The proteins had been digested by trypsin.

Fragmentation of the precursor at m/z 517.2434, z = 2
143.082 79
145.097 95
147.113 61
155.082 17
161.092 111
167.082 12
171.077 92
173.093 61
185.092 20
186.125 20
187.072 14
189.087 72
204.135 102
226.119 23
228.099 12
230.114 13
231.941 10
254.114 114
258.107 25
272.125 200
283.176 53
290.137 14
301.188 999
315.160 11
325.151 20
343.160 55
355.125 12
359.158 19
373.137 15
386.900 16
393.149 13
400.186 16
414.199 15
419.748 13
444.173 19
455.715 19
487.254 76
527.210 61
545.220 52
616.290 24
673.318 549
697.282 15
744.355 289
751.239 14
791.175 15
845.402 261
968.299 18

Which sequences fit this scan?
STTAGEADPGK
Certainty: 0.99

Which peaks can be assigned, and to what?
- 301.188: y3+
- 673.318: y7+
- 744.355: y8+
- 845.402: y9+
- 272.125: b3-H2O+
- 161.092: a2+
- 204.135: y2+
- 145.097: int(TA-CO)
- 171.077: b2-H2O+
- 487.254: y5+
- 189.087: b2+
- 147.113: y1+
- 173.093: int(TA)
- 343.160: b4-H2O+
- 283.176: y3-H2O+
- 258.107: int(AGE)
- 616.290: y6+
- 186.125: y2-H2O+
- 359.158: int(TAGE)
- 155.082: int(PG)
- 400.186: b5-H2O+
- 414.199: y9-H2O++
- 373.137: int(GEAD)
- 290.137: b3+
- 187.072: int(GE)
- 230.114: int(TAG)